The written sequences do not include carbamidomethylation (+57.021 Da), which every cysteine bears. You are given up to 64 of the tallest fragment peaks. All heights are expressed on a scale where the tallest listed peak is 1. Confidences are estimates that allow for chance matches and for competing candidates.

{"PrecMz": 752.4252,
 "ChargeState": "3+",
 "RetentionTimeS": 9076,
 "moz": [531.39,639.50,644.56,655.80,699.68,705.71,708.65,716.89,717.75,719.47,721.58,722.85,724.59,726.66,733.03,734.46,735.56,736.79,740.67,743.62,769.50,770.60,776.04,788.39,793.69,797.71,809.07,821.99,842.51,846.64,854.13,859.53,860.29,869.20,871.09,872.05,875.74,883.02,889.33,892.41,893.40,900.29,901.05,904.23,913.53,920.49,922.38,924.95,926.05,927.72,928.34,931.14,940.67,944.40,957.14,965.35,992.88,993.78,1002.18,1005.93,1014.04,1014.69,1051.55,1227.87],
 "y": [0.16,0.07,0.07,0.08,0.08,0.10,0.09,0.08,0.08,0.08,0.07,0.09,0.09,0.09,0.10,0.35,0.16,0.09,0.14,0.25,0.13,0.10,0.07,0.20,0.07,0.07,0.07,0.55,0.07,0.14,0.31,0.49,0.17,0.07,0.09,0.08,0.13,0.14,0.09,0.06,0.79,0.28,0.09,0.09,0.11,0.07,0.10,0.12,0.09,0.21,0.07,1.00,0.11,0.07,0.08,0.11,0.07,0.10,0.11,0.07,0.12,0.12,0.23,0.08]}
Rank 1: AGACLIIAGLIAEGVTTIYNVK(+8)
Conf.: 45%
Neutral mass: 2254.254 Da
Assigned peaks: 531.39 [y4]; 644.56 [y5]; 705.71 [b15++]; 734.46 [y14-H2O++]; 743.62 [y14++]; 797.71 [b17-H2O++]; 846.64 [y7]; 854.13 [b18-H2O++]; 892.41 [y17++]; 940.67 [b10]

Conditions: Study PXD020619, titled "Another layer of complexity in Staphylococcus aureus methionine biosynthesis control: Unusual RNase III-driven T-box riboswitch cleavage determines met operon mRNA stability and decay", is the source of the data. Source organism: Staphylococcus aureus subsp. aureus str. Newman. Proteolysis: trypsin. Spectra were acquired by CID fragmentation. MS2 resolution: low (0.5 m/z tolerance).